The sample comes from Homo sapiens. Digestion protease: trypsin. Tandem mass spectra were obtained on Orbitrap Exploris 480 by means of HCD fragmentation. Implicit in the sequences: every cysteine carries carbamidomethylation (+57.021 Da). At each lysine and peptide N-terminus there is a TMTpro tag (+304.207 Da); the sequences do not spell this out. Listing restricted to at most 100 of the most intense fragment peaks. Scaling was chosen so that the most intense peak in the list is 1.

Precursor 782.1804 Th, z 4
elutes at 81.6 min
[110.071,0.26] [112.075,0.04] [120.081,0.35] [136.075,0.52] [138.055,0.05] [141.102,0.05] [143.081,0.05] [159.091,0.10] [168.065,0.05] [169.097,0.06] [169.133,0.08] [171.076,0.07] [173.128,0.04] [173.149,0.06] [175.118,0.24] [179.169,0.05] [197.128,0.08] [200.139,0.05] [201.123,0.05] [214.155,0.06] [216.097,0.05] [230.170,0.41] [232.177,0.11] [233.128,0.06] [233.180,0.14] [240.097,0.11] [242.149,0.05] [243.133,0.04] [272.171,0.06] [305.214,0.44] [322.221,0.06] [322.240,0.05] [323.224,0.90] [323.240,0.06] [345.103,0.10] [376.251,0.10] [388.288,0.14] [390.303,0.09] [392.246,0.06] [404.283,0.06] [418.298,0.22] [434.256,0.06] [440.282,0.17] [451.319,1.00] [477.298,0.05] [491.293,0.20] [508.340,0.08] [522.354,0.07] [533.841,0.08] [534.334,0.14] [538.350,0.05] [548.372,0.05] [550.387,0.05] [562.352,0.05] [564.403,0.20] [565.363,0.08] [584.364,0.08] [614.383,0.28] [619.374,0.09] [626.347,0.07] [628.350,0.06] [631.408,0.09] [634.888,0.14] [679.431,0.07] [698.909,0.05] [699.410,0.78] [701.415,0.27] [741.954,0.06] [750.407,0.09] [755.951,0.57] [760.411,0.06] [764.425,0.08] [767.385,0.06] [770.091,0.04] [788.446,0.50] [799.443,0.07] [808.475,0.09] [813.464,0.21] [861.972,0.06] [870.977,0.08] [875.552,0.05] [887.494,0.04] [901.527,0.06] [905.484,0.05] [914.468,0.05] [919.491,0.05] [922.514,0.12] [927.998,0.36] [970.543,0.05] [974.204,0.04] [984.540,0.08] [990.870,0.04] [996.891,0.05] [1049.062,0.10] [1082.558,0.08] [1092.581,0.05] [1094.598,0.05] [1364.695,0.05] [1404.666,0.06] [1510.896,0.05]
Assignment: SKELTTEIDN(+0.98)NIEQISSYK
Chance of being right: 0.75
Alternative assignments: SKELTTEIDNN(+0.98)IEQISSYK 0.20
Measured neutral mass: 3124.692 Da
What each peak is for the leading candidate: 451.319 -> y1, 614.383 -> y2, 701.415 -> y3, 788.446 -> y4, 901.527 -> y5, 392.246 -> b1, 477.298 -> b3^2, 533.841 -> b4^2, 584.364 -> b5^2, 634.888 -> b6^2, 699.410 -> b7^2, 1510.896 -> b8, 755.951 -> b8^2, 813.464 -> b9^2, 870.977 -> b10^2, 927.998 -> b11^2, 984.540 -> b12^2, 1049.062 -> b13^2, 861.972 -> b10-H2O^2, 919.491 -> b11-NH3^2, 173.128 -> internal IS-CO, 201.123 -> internal IS, 214.155 -> internal QI-CO, 242.149 -> internal QI, 243.133 -> internal EL, 345.103 -> internal DN(+0.98)N, 562.352 -> internal KE, 136.075 -> imm. Y, 305.214 -> intact tag